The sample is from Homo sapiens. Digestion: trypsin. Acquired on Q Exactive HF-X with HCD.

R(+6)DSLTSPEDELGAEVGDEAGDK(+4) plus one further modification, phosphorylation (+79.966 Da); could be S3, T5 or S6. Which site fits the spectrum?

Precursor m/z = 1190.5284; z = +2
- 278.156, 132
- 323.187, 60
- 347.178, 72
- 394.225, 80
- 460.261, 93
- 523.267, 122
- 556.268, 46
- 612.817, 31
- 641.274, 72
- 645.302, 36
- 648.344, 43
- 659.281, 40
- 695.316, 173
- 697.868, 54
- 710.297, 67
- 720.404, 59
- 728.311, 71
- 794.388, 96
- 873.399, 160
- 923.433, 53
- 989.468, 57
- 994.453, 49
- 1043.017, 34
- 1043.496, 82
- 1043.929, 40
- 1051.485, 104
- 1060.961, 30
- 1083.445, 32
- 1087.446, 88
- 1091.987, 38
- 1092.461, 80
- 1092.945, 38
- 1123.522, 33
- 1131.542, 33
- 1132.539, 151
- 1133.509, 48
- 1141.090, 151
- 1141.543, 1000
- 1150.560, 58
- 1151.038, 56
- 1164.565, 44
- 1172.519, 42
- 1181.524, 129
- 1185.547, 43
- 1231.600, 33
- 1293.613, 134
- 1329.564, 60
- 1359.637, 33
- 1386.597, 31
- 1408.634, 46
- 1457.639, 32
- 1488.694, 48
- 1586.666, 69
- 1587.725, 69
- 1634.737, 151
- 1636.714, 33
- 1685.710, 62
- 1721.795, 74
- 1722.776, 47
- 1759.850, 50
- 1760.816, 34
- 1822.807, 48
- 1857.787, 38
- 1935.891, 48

Modification at S3 explains y18+ at 1822.807 and y19+ at 1935.891; modification at T5 does not. When tested against y17+ at 1721.795, y18+ at 1822.807 and y19+ at 1935.891, the placement at S3 holds and the placement at S6 does not. site: S3 | peptide: R(+6)DS(ph)LTSPEDELGAEVGDEAGDK(+4).

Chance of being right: 99%
What each peak is: 278.156 b2+; 323.187 y3+; 347.178 b3-H3PO4+; 394.225 y4+; 460.261 b4-H3PO4+; 523.267 y5+; 641.274 b5-H2O+; 648.344 b6-H3PO4+; 659.281 b5+; 695.316 y7+; 728.311 b6-H2O+; 794.388 y8+; 923.433 y9+; 989.468 b9-H3PO4+; 994.453 y10+; 1051.485 y11+; 1087.446 b9+; 1141.543 precursor-H3PO4++; 1164.565 y12+; 1181.524 precursor-H2O++; 1231.600 b11-H3PO4+; 1293.613 y13+; 1329.564 b11+; 1359.637 b13-H3PO4+; 1386.597 b12+; 1408.634 y14+; 1457.639 b13+; 1488.694 b14-H3PO4+; 1586.666 b14+; 1634.737 y16+; 1685.710 b15+; 1721.795 y17+; 1822.807 y18+; 1857.787 b17+; 1935.891 y19+